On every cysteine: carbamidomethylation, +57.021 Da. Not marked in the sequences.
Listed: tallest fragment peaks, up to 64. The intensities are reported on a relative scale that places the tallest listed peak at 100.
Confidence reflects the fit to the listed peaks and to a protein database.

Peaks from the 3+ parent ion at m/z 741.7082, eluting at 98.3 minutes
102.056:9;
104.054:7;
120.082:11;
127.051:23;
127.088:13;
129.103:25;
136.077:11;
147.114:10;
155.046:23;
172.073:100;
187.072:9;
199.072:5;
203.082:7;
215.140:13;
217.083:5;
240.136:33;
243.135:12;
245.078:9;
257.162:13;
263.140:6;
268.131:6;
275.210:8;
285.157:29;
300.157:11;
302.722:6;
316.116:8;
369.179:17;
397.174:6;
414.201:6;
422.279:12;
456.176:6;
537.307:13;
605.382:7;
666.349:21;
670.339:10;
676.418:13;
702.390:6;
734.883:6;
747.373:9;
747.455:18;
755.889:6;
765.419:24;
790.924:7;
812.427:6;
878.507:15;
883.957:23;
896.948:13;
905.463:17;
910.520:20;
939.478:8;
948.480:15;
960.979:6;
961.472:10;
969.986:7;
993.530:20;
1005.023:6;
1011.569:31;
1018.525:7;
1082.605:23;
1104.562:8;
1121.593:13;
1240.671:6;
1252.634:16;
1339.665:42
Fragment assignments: 147.114: y1 +K; 275.210: y2 +K; 422.279: y3 +F; 537.307: y4 +D; 666.349: y5 +E; 765.419: y6 +V; 878.507: y7 +L; 993.530: y8 +D; 1121.593: y9 +Q; 1252.634: y10 +M; 1339.665: y11 +S; 670.339: y11++; 755.889: y12++ +K(carb); 812.427: y13++ +L; 905.463: y15++ +GE; 969.986: y16++ +E; 172.073: b2 +GN; 285.157: b3 +L; 414.201: b4 +E; 129.103: y1-H2O; 1104.562: y9-NH3; 747.373: y12-NH3++; 896.948: y15-NH3++; 960.979: y16-H2O++; 961.472: y16-NH3++; 155.046: b2-NH3; 268.131: b3-NH3; 397.174: b4-NH3; 257.162: a3; 187.072: internal EG; 215.140: internal LE-CO; 217.083: internal ED-CO; 243.135: internal LE; 245.078: internal ED; 300.157: internal LEG; 316.116: internal EGE; 102.056: E immonium; 104.054: M immonium; 120.082: F immonium
Hits:
1. GNLEGELK(carb)SMQDLVEDFKK - 99%
Precursor mass error: +6.2 ppm | Cleavages seen: 16 of 18 | Source protein: Keratin, type II cytoskeletal 2 oral (KRT76, Q01546) | Taxon: Homo sapiens | Residues the ladder does not order: G1-N2, G5-E6

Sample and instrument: The sample originates from Homo sapiens. Proteins were subjected to digestion with trypsin. Fragmentation by HCD.